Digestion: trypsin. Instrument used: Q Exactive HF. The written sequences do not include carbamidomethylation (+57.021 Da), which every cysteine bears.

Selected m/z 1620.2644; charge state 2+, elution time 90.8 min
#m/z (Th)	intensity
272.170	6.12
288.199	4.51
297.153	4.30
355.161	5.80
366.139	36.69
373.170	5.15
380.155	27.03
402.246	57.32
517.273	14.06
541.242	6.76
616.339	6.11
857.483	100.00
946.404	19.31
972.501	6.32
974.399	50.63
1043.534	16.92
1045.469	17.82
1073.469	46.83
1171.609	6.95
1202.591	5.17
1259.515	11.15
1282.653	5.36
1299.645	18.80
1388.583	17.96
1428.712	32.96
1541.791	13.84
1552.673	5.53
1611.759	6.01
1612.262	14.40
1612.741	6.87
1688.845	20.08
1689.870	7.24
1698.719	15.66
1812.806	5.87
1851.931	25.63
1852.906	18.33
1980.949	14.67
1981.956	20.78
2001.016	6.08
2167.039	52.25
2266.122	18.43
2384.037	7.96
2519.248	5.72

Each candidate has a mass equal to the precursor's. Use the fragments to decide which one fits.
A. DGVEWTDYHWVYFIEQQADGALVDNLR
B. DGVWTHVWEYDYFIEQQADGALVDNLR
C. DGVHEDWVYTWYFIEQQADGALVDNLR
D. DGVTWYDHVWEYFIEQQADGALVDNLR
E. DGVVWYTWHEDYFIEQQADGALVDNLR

The answer is D.

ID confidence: 99%
Peak assignments:
- 288.199: y2 +LR
- 402.246: y3 +N
- 517.273: y4 +D
- 616.339: y5 +V
- 857.483: y8 +GAL
- 972.501: y9 +D
- 1043.534: y10 +A
- 1171.609: y11 +Q
- 1299.645: y12 +Q
- 1428.712: y13 +E
- 1541.791: y14 +I
- 1688.845: y15 +F
- 1851.931: y16 +Y
- 1980.949: y17 +E
- 2167.039: y18 +W
- 2266.122: y19 +V
- 373.170: b4
- 974.399: b8
- 1073.469: b9 +V
- 1388.583: b11 +WE
- 1698.719: b13 +YF
- 1282.653: y12-NH3
- 355.161: b4-H2O
- 541.242: b5-H2O
- 946.404: a8
- 1045.469: a9
- 1611.759: prec-NH3 2+
- 1612.262: prec-NH3 2+ M+1
- 1981.956: y17 M+1